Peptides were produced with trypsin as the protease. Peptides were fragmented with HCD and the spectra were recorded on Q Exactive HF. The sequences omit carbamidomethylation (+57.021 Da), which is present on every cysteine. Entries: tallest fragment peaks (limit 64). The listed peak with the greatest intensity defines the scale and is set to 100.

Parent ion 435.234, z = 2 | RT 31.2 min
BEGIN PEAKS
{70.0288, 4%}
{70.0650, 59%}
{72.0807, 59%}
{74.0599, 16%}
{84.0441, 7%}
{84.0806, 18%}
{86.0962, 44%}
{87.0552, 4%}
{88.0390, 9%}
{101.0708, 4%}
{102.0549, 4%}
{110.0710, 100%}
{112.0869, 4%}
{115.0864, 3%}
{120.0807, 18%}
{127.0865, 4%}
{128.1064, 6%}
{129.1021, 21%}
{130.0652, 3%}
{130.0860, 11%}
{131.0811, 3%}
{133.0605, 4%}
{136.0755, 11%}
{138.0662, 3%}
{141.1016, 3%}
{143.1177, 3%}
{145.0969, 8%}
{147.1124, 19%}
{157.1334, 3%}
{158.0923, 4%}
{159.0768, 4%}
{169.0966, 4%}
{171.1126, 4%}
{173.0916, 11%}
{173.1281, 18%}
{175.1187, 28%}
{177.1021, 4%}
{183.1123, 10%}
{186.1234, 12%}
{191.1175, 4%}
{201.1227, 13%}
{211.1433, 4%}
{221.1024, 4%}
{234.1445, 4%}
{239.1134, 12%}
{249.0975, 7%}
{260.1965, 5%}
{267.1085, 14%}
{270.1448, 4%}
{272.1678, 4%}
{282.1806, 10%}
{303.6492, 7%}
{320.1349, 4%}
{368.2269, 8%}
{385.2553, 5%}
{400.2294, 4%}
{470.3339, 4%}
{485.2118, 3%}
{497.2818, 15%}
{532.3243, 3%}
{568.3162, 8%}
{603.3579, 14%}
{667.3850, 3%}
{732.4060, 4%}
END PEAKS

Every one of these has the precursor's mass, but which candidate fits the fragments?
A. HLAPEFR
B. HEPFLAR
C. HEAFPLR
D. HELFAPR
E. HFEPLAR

C: HEAFPLR. Matched b and y ions: 2 for A, 4 for B, 7 for C, 5 for D and 2 for E.

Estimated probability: 0.99
Marked peaks: immonium P (70.0650), immonium E-H2O (84.0441), immonium L/I (86.0962), immonium E (102.0549), immonium H (110.0710), immonium R-NH3 (112.0869), immonium F (120.0807), y1-NH3 (158.0923), y1 (175.1187), int PL (211.1433), a2 (239.1134), b2-H2O (249.0975), b2 (267.1085), b3-H2O (320.1349), y3-NH3 (368.2269), y3 (385.2553), b4 (485.2118), y4 (532.3243), y5 (603.3579), y6 (732.4060)